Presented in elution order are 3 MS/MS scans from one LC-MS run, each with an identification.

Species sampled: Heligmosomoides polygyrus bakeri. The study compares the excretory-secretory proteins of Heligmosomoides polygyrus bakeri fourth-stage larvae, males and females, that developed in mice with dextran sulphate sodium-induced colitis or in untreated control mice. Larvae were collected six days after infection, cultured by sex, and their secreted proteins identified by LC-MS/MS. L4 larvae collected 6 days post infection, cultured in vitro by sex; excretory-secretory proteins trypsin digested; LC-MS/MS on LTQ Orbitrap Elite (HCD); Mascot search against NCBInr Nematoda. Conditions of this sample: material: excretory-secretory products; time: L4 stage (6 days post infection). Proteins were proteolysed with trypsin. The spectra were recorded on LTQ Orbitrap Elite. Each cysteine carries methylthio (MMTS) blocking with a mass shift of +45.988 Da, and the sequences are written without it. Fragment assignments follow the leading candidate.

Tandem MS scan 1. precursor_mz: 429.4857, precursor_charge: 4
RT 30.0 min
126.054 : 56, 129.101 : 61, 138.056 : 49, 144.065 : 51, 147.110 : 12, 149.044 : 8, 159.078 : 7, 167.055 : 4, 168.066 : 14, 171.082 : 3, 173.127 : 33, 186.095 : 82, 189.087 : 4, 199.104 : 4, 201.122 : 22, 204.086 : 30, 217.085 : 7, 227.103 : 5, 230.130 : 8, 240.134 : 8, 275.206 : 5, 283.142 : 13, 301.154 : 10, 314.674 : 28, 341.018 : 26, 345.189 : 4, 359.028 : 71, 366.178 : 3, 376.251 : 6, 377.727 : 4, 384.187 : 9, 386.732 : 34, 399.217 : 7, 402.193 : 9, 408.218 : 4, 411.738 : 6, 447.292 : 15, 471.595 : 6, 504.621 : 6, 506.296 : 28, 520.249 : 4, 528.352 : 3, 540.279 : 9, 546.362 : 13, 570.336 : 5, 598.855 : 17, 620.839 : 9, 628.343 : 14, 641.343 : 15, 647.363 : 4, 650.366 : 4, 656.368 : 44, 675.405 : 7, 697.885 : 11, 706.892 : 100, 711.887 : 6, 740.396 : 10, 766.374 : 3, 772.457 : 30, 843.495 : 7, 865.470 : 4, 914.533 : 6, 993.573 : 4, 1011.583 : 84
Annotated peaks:
147.110,y1
275.206,y2
376.251,y3
447.292,y4
546.362,y5
675.405,y6
772.457,y7
386.732,y7++
843.495,y8
914.533,y9
1011.583,y10
506.296,y10++
570.336,y11++
598.855,y12++
656.368,y13++
706.892,y14++
471.595,y14+++
201.122,b2
740.396,b8
129.101,y1-H2O
528.352,y5-H2O
377.727,y7-H2O++
993.573,y10-H2O
647.363,y13-H2O++
697.885,y14-H2O++
173.127,a2
138.056,HexNAc fragment
144.065,HexNAc fragment
168.066,HexNAc-2H2O
204.086,HexNAc
504.621,Y0+++
227.103,PE internal
240.134,PAA internal
Ranked matches:
1. VTDGKPAAPEVATKK and O-linked sugar of composition HexNAc1 (+203.079 Da), position not fixed by the fragments	0.90

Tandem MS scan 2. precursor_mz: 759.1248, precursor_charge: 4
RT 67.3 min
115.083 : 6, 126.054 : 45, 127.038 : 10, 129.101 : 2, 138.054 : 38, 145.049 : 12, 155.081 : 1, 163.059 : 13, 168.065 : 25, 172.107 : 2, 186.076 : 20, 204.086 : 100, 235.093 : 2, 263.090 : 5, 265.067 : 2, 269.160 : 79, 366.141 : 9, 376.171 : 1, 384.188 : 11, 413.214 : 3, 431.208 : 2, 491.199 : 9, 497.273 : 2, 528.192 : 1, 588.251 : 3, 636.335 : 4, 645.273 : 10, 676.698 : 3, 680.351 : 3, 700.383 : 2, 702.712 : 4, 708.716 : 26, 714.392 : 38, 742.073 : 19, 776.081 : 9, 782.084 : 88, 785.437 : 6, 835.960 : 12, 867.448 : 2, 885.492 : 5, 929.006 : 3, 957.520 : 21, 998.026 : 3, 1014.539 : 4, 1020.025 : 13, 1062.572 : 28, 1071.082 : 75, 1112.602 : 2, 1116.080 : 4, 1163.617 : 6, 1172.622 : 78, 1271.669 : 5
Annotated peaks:
413.214,y3
867.448,y7
1271.669,y11
636.335,y11++
700.383,y12++
785.437,y14++
835.960,y15++
885.492,y16++
929.006,y17++
957.520,y18++
1014.539,y19++
676.698,y19+++
998.026,b19++
129.101,y1-H2O
138.054,HexNAc fragment
168.065,HexNAc-2H2O
186.076,HexNAc-H2O
204.086,HexNAc
366.141,HexHexNAc
528.192,Hex2HexNAc
714.392,Y0+++
782.084,Y1+++
1071.082,Y0++
1172.622,Y1++
155.081,PG internal
Ranked matches:
1. LN[Glycan:HexNAc2Hex3]GSVTGLKPGLHGFHIHEK	0.90
Explained intensity: 62%; Bonds covered: 11 of 19

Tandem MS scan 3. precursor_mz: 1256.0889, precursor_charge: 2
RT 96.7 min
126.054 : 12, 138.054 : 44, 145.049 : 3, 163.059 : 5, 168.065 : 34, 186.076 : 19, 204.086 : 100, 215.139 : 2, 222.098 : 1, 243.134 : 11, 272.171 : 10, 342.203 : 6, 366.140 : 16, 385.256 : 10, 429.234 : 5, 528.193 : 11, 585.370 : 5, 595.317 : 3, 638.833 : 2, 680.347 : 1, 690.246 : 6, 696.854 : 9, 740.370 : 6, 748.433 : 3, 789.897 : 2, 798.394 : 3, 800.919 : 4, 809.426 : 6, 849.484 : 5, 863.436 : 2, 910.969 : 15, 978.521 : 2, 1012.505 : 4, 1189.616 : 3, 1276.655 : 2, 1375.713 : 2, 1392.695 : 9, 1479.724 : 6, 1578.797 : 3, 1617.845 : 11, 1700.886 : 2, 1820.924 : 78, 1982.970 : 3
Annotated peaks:
272.171,y2
385.256,y3
585.370,y5
748.433,y6
849.484,y7
978.521,y8
1189.616,y10
595.317,y10++
1276.655,y11
638.833,y11++
1375.713,y12
243.134,b2
342.203,b3
429.234,b4
215.139,a2
138.054,HexNAc fragment
168.065,HexNAc-2H2O
186.076,HexNAc-H2O
204.086,HexNAc
366.140,HexHexNAc
528.193,Hex2HexNAc
809.426,Y0++
910.969,Y1++
1012.505,Y2++
1617.845,Y0
1820.924,Y1
Ranked matches:
1. LEVSPN[Glycan:HexNAc2Hex3]ETYSILPR selected as M+1	0.90
Explained intensity: 84%; Bonds covered: 9 of 13